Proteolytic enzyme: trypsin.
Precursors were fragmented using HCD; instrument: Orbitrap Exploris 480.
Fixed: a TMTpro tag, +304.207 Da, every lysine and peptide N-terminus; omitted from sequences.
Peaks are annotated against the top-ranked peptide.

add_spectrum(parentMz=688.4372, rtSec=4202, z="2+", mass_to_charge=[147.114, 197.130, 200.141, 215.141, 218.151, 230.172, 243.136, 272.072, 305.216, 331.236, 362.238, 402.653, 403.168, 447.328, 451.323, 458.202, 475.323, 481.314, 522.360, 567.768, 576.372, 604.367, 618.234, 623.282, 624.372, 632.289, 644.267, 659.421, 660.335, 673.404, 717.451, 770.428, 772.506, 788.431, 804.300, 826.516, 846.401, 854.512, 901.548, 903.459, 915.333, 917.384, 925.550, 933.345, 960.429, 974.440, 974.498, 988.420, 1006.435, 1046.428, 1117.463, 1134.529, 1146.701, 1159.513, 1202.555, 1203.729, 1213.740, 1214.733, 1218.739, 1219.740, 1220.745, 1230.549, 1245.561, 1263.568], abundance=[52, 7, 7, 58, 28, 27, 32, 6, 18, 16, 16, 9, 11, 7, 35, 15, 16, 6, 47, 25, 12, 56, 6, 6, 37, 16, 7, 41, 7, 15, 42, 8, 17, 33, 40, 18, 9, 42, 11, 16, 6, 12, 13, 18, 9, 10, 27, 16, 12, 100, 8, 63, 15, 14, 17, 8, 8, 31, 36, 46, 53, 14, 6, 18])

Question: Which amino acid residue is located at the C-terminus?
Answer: K, lysine.

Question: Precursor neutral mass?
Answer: Take the m/z, subtract 1.00728, multiply what remains by 2, and you get 1374.860 Da.

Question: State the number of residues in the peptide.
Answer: 7 residues in total.

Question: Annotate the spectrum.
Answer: cleaved tag at 305.22, b1 at 362.24, a2 at 447.33, y1 at 451.32, b2 at 475.32, y2 at 522.36, a3 at 576.37, b3 at 604.37, y3 at 659.42, b4 at 717.45, y4 at 772.51, a5 at 826.52, b5 at 854.51, y5 at 901.55, b6 at 925.55

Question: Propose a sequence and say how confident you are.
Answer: GLELHAK, probability 99%

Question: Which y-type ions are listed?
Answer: y1, y2, y3, y4 and y5.

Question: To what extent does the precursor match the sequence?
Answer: Theory gives m/z 688.4313; the error is then +8.6 ppm.

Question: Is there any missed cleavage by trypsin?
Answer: Count: 0.

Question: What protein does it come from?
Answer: Electron transfer flavoprotein-ubiquinone oxidoreductase, mitochondrial (Etfdh, Q921G7), residues 233 to 239.